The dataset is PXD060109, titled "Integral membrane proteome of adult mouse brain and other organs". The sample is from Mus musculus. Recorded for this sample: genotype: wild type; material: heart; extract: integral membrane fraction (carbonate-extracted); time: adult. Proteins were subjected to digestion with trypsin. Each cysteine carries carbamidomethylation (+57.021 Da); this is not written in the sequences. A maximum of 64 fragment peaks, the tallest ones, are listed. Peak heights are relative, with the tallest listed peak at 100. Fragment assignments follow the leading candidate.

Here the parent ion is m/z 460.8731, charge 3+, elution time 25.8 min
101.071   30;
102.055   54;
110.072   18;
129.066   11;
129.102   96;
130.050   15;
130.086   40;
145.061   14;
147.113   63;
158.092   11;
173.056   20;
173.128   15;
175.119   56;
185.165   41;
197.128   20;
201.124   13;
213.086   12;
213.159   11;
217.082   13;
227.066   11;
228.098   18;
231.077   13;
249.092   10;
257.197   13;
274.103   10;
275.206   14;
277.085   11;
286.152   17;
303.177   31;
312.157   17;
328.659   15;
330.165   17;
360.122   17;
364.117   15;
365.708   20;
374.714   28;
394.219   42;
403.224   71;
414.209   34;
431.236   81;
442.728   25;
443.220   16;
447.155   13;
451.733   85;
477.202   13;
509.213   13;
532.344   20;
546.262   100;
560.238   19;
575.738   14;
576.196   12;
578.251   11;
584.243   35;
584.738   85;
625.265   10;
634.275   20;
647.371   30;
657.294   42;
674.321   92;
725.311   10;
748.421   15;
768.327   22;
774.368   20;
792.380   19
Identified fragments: 175.119 = y1 +R, 303.177 = y2 +Q, 431.236 = y3 +Q, 546.262 = y4 +D, 674.321 = y5 +Q, 201.124 = b2 +LS, 330.165 = b3 +E, 477.202 = b4 +M[+15.9949], 578.251 = b5 +T, 158.092 = y1-NH3, 286.152 = y2-NH3, 414.209 = y3-NH3, 657.294 = y5-NH3, 328.659 = y5-H2O++, 625.265 = y10-H2O++, 312.157 = b3-H2O, 560.238 = b5-H2O, 173.128 = a2, 364.117 = internal-SEM[+15.9949], 101.071 = Q immonium, 102.055 = E immonium
Peptide candidates:
- LSEM[+15.9949]TEQDQQR	0.99
Modified residues: oxidation on M4; Chemical formula: C53H89N17O24S; Calculated mass: 1379.5987 Da; Intensity explained: 38%; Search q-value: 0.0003; Observed mass: 1379.597 Da